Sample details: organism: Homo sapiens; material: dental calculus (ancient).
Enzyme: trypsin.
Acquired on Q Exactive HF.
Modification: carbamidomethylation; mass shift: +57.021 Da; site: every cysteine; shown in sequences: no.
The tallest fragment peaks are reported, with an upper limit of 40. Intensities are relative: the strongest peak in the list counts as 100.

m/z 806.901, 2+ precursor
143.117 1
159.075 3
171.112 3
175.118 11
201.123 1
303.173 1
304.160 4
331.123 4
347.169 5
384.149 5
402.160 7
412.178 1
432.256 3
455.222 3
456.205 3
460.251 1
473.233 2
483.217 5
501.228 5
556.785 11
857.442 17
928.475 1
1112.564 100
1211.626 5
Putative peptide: ASGN(deam)AVPSAPELAGGTGR - 90%
Molecular formula: C66H109N21O26
Calculated monoisotopic mass: 1611.7853 Da
Explained intensity: 89%
Bonds covered: 7 of 17
Neutral mass: 1611.787 Da
Order not shown by the fragments: A1-S2, G3-N4, P7-S8, P10-G17
Assignments: {"1112.56": "y12+", "857.44": "y9+", "556.79": "y12++", "175.12": "y1+", "402.16": "b5+", "501.23": "b6+", "1211.63": "y13+", "483.22": "b6-H2O+", "384.15": "b5-H2O+", "331.12": "b4+", "171.11": "int(AV)", "159.08": "b2+", "473.23": "a6+", "143.12": "int(AV-CO)", "928.48": "y10+"}